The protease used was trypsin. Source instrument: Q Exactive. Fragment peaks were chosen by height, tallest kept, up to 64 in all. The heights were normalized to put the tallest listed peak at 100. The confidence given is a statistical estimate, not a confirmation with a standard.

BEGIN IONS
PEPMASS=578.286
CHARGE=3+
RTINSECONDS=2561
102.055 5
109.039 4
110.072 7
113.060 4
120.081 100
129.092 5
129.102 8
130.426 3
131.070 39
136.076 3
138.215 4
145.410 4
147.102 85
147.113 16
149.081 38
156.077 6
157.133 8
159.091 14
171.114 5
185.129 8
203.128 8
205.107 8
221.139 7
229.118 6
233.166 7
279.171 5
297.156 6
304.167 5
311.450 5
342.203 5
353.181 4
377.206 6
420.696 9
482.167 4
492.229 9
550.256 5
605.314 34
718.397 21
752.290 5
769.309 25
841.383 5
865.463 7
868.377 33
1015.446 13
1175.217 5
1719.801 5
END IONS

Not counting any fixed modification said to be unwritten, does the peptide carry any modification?
No modifications to list.

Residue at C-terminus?
K, that is, lysine.

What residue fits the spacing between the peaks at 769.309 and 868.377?
A residue mass of 99.068, that of valine (V), matches the observed gap of 99.068.

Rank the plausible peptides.
SSLNHDDVFILDTEK 99%

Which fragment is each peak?
y1 147.113; y3 377.206; y4 492.229; y5 605.314; y6 718.397; y7 865.463; b7 769.309; b8 868.377; b9 1015.446; y1-H2O 129.102; b7-NH3 752.290; internal LD 229.118; internal ILD 342.203; immonium E 102.055; immonium H 110.072; immonium F 120.081

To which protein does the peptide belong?
Villin-2 (VLN2, Q10L71), residues 161 to 175 (other genes whose proteins hold it: 2).

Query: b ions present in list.
b7, b8 and b9.